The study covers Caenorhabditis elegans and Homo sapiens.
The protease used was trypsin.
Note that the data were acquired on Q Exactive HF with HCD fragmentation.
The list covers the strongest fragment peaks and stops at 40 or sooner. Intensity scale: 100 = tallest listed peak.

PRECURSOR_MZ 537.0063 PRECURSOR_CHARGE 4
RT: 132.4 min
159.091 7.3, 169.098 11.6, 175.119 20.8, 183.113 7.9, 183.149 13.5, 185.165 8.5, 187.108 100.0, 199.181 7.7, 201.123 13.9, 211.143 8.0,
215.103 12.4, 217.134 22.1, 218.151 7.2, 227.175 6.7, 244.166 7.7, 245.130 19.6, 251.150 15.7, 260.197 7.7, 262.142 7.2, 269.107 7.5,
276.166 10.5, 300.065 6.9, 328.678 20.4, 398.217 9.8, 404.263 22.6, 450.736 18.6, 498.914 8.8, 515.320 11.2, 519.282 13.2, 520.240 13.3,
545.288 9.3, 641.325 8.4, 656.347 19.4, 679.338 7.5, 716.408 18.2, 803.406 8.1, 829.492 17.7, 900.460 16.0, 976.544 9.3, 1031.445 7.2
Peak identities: [(404.263, "y3"), (519.282, "y4"), (656.347, "y5"), (328.678, "y5 2+"), (803.406, "y6"), (900.460, "y7"), (450.736, "y7 2+"), (679.338, "y11 2+"), (498.914, "y12 3+"), (215.103, "b2"), (520.240, "b5"), (187.108, "a2"), (217.134, "int(PF-CO)"), (245.130, "int(PF)"), (269.107, "int(MH)"), (159.091, "W immonium")]
Candidates:
- DVSAFMHWAAEPFHDTRK (confidence 99%)
Precursor mass error: +2.9 ppm
Matched intensity: 56%
Protein: Cytochrome c domain-containing protein (cyc-1, Q18853)
Residues: 221-238
Neutral mass: 2143.996 Da
Residues whose order the peaks leave open: D1-V2, S3-F5, W8-E11, T16-K18